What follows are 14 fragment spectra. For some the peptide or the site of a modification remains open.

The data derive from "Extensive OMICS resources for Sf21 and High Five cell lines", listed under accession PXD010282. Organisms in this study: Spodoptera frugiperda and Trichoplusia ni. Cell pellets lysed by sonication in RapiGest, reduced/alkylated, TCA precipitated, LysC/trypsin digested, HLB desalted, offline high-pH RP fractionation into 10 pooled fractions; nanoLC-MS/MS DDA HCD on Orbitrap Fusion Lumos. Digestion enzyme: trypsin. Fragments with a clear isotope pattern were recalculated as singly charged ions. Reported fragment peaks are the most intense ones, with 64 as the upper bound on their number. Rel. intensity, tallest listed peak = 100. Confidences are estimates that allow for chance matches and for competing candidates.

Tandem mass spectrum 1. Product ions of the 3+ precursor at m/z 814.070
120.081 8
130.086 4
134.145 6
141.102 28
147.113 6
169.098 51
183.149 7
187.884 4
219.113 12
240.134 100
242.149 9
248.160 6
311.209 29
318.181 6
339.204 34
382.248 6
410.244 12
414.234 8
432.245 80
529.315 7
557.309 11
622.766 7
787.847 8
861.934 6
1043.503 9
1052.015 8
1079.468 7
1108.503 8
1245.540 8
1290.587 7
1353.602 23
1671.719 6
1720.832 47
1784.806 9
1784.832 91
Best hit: PAAVAFVPISGWHGDNM[+15.9949]LEPSTK - 0.75; alternatively PAAVAFVPISGW[+15.9949]HGDNMLEPSTK - 0.10
The fragments leave the site open.
Peak labels (top candidate): 120.08 = F immonium, 130.09 = y1-NH3, 141.10 = a2, 147.11 = y1, 169.10 = b2, 219.11 = int. AF, 240.13 = b3, 242.15 = int. AAV, 248.16 = y2, 311.21 = a4, 318.18 = int. VAF, 339.20 = b4, 382.25 = a5, 410.24 = b5, 414.23 = y4-H2O, 432.25 = y4, 529.32 = a6, 557.31 = b6, 787.85 = y14(2+), 1043.50 = y10-CH4SO, 1720.83 = y16-CH4SO, 1784.83 = y16

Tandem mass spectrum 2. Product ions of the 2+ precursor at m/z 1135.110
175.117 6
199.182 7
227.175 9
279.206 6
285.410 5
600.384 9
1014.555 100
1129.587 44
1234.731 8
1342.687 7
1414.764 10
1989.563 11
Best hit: LLVLDEATANVDPTTDALIQR at M+1 - 0.90
Peak labels: 175.12 = y1, 199.18 = a2, 227.18 = b2, 600.38 = y5, 1014.56 = y9, 1129.59 = y10, 1342.69 = y12

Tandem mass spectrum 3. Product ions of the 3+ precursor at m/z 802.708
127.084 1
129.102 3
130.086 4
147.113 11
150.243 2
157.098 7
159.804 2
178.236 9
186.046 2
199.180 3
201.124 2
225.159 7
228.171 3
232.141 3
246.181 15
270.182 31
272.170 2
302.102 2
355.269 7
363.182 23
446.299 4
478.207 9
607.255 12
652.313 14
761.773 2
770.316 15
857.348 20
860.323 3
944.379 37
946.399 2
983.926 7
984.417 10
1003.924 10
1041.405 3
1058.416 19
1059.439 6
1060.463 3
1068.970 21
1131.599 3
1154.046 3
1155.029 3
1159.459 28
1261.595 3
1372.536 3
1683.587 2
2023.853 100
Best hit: VGLIGSCTNSSYEDM[+15.9949]GRCASIVK - 0.90
Peak labels: 129.10 = a2, 130.09 = y1-NH3, 147.11 = y1, 157.10 = b2, 201.12 = int. SI, 228.17 = y2-H2O, 246.18 = y2, 270.18 = b3, 446.30 = y4, 983.93 = y18(2+), 1003.92 = y19-NH3(2+), 1060.46 = y20-NH3(2+), 1068.97 = y20(2+), 2023.85 = y19

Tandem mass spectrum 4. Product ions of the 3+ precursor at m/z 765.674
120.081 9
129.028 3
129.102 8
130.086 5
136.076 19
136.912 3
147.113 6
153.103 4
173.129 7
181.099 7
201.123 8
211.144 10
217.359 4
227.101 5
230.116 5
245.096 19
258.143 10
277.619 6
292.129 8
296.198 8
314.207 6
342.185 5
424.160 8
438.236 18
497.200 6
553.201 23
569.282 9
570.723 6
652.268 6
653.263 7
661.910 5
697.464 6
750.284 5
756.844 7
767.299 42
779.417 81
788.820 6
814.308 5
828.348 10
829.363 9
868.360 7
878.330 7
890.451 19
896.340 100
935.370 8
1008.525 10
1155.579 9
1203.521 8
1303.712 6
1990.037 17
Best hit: N[+0.9840]GHNEVDEPM[+15.9949]FTQPLMYQK - 0.80; alternatively NGHN[+0.9840]EVDEPM[+15.9949]FTQPLMYQK - 0.15
The fragments leave the site open.
Peak labels (top candidate): 120.08 = F immonium, 129.10 = y1-H2O, 130.09 = y1-NH3, 136.08 = Y immonium, 147.11 = y1, 211.14 = int. PL, 227.10 = int. EP, 230.12 = int. TQ, 245.10 = int. PM[+15.9949], 258.14 = y2-NH3, 292.13 = int. YQ, 342.19 = int. PLM, 424.16 = b4, 438.24 = y3, 497.20 = b9(2+), 553.20 = b5, 569.28 = y4, 570.72 = b10(2+), 652.27 = b6, 750.28 = b7-NH3, 767.30 = b7, 779.42 = y6, 878.33 = b8-H2O, 890.45 = y7-NH3, 896.34 = b8, 1008.53 = y8, 1155.58 = y9

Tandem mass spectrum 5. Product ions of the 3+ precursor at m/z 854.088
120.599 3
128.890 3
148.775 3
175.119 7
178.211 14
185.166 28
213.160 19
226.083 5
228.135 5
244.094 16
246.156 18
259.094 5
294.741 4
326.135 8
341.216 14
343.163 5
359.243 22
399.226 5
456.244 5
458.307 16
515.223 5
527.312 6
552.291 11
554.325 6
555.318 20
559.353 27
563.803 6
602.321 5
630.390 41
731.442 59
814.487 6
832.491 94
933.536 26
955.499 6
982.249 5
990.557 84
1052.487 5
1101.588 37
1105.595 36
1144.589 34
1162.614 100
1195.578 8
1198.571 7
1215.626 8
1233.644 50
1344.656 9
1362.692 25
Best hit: LVQN[+0.9840]VANNTNEEAGDGTTTATVLAR - 0.85; alternatively LVQNVAN[+0.9840]NTNEEAGDGTTTATVLAR - 0.05; alternatively LVQNVANN[+0.9840]TNEEAGDGTTTATVLAR - 0.05
The fragments leave the site open.
Peak labels (top candidate): 175.12 = y1, 185.17 = a2, 213.16 = b2, 228.14 = int. VQ, 244.09 = int. QN[+0.9840], 246.16 = y2, 259.09 = int. EE, 341.22 = b3, 343.16 = int. VQN[+0.9840], 359.24 = y3, 456.24 = b4, 458.31 = y4, 555.32 = b5, 559.35 = y5, 630.39 = y6, 731.44 = y7, 814.49 = y8-H2O, 832.49 = y8, 933.54 = y9, 955.50 = b9, 990.56 = y10, 1052.49 = b10-NH3, 1105.60 = y11, 1144.59 = y12-H2O, 1162.61 = y12, 1198.57 = b11, 1215.63 = y13-H2O, 1233.64 = y13, 1344.66 = y14-H2O, 1362.69 = y14

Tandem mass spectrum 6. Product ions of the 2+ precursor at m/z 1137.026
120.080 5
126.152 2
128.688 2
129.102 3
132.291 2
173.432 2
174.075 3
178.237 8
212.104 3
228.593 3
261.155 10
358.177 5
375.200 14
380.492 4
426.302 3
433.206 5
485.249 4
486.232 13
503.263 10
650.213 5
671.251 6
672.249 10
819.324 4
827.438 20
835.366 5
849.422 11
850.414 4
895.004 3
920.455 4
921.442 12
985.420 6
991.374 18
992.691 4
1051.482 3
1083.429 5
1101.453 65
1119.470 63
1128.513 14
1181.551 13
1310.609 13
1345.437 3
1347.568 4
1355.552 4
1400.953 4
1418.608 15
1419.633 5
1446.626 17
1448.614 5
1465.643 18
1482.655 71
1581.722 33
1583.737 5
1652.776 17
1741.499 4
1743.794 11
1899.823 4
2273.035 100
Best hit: no confident match

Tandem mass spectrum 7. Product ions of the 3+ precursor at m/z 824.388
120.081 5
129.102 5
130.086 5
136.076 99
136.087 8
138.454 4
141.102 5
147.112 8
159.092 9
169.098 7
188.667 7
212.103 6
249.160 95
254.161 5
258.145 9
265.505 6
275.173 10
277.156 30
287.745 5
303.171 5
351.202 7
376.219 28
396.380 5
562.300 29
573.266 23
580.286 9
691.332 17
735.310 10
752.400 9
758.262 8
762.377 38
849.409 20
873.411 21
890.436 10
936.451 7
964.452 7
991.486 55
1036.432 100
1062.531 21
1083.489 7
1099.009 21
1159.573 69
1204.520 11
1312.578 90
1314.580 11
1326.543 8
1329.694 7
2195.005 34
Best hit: YLSVDRN[+0.9840]SFNDPATQAEWTQK - 0.95
Peak labels: 120.08 = F immonium, 129.10 = y1-H2O, 130.09 = y1-NH3, 136.08 = Y immonium, 141.10 = int. PA-CO, 147.11 = y1, 159.09 = W immonium, 169.10 = int. PA, 249.16 = a2, 258.15 = y2-NH3, 275.17 = y2, 277.16 = b2, 376.22 = y3, 562.30 = y4, 580.29 = y10(2+), 691.33 = y5, 762.38 = y6, 849.41 = b7, 873.41 = y7-NH3, 890.44 = y7, 936.45 = b8, 991.49 = y8, 1062.53 = y9, 1083.49 = b9, 1099.01 = b19(2+), 1159.57 = y10, 1312.58 = b11, 2195.01 = y19

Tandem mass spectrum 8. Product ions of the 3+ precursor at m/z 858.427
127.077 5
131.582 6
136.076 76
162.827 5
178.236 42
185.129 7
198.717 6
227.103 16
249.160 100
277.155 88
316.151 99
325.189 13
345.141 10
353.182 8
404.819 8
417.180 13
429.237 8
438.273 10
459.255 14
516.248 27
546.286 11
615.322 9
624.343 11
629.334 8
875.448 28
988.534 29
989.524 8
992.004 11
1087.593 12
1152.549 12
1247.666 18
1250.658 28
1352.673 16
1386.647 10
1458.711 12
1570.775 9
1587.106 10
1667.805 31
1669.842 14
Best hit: YLIATSEQPIAAYHRDEWLPEA - 0.90
Peak labels: 136.08 = Y immonium, 185.13 = int. IA, 227.10 = int. PE, 249.16 = a2, 277.16 = b2, 316.15 = y3, 345.14 = int. SEQ, 429.24 = y4, 615.32 = y5, 1152.55 = y9, 1386.65 = y11, 1570.78 = y13, 1667.81 = y14

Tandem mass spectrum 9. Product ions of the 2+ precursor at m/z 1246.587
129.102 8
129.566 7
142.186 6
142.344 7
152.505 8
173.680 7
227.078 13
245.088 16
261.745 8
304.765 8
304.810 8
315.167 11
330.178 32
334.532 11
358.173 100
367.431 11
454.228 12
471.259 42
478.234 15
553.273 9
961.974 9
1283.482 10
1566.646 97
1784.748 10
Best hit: [+43.0058]-SNIILDVKPWDDETDMVAMEK - 0.40
Peak labels: 129.10 = y1-H2O, 227.08 = b2-H2O, 245.09 = b2, 330.18 = a3, 358.17 = b3, 454.23 = b4-NH3, 471.26 = b4, 478.23 = y4, 1566.65 = y13

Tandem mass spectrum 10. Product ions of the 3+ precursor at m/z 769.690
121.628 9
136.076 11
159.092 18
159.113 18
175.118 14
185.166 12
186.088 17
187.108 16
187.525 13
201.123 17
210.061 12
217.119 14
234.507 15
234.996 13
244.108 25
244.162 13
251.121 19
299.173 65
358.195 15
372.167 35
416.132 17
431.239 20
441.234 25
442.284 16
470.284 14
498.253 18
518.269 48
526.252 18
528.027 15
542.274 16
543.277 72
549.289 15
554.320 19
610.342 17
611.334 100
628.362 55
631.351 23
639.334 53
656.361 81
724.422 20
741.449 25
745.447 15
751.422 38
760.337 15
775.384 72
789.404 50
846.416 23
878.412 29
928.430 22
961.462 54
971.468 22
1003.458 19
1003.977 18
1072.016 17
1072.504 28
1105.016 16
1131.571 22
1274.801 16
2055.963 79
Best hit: VSNSYDM[+15.9949]FMRGEEILSGAQR at M+1 - 0.55; alternatively VSNSYDMFM[+15.9949]RGEEILSGAQR at M+1 - 0.35
The fragments leave the site open.
Peak labels (top candidate): 136.08 = Y immonium, 159.11 = a2, 175.12 = y1, 187.11 = b2, 251.12 = y5-NH3(2+), 431.24 = y4, 518.27 = y5, 631.35 = y6, 846.42 = y15-CH4SO(2+), 878.41 = y15(2+), 1003.46 = y17(2+), 2055.96 = y18-CH4SO

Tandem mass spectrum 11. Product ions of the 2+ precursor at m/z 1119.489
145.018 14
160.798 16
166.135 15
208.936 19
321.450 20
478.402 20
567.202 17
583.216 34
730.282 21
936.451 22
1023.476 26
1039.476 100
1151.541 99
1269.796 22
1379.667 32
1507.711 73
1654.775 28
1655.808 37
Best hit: NDTDHFENIQSTNWQTMR at M+1 - 0.90
Peak labels: 583.22 = b5, 730.28 = b6, 936.45 = y7, 1023.48 = y8, 1151.54 = y9, 1507.71 = y12, 1654.78 = y13

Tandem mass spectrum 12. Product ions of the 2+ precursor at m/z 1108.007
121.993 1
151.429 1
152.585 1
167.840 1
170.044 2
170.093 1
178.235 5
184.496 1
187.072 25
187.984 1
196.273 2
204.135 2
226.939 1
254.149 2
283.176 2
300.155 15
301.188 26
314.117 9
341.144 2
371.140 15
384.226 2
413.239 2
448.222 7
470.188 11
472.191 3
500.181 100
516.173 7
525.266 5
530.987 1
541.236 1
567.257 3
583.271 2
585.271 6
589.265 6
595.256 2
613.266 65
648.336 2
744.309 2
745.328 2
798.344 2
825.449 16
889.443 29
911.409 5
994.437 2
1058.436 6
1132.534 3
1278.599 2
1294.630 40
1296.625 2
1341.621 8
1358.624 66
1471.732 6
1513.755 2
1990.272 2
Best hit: C[+39.9949]GLGELMLPENEPGSSIM[+15.9949]PGK - 0.70
Peak labels: 187.07 = int. GE, 204.14 = y2, 283.18 = y3-H2O, 300.16 = int. LGE, 301.19 = y3, 314.12 = b3, 341.14 = int. PEN, 371.14 = b4, 384.23 = y4-CH4SO, 413.24 = int. LGEL, 448.22 = y4, 470.19 = int. PENE, 500.18 = b5, 585.27 = a6, 589.27 = int. PGSSIM[+15.9949], 595.26 = b6-H2O, 613.27 = b6, 648.34 = y6, 744.31 = b7, 825.45 = y9-CH4SO, 889.44 = y9, 1132.53 = y11, 1294.63 = y13-CH4SO, 1341.62 = y13-NH3, 1358.62 = y13, 1471.73 = y14

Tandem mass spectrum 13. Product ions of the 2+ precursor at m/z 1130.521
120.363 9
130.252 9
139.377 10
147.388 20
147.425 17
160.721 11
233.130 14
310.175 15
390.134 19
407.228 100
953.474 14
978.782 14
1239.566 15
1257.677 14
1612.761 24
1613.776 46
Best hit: KEMEEPFEASQIGSSAMPYK at M+1 - 0.60
Peak labels: 310.18 = y2, 390.13 = int. EME, 407.23 = y3, 953.47 = y9, 1612.76 = y15, 1613.78 = y15+i

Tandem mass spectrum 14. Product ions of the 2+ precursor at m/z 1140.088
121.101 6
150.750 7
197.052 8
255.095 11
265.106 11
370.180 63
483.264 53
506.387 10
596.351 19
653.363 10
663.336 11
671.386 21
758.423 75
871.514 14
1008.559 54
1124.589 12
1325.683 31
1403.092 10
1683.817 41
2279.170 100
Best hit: C[+39.9949]LLLLGDSVTTDHISPAGSIAR - 0.40
Peak labels: 370.18 = b3, 483.26 = b4, 596.35 = b5, 653.36 = b6, 663.34 = y13(2+), 671.39 = y7, 758.42 = y8, 871.51 = y9, 1008.56 = y10, 1325.68 = y13, 1683.82 = y17, 2279.17 = precursor